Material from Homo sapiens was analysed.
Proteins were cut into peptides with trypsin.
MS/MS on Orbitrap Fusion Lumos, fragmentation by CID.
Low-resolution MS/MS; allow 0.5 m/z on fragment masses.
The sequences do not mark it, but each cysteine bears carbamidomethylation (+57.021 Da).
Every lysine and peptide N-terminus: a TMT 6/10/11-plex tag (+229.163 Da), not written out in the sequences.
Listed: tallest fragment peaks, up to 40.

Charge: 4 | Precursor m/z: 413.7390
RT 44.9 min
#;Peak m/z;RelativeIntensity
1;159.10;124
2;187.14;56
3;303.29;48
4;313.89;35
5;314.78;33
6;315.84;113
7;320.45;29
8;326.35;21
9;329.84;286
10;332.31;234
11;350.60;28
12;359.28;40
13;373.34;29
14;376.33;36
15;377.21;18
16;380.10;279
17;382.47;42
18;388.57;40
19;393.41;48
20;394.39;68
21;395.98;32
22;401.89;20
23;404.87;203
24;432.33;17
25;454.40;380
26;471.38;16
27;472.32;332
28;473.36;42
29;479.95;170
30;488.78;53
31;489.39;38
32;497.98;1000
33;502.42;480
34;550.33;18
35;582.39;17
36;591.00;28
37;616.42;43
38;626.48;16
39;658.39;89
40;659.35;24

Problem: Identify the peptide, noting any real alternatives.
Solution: ELWSSGHHLK, very high

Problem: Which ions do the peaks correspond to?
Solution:
imm. W 159.10
b3++ 329.84
y7+++ 332.31
y1 376.33
y6++ 454.40
b2 472.32
b2 iso1 473.36
y2 489.39
y7++ 497.98
y8++ 591.00
y3 626.48
b3 658.39
b3 iso1 659.35

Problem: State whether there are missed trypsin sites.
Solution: None.

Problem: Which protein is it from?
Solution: WD repeat-containing protein 55 (WDR55, Q9H6Y2), residues 76 to 85.

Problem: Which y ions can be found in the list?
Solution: y1, y2, y3, y6, y7 and y8.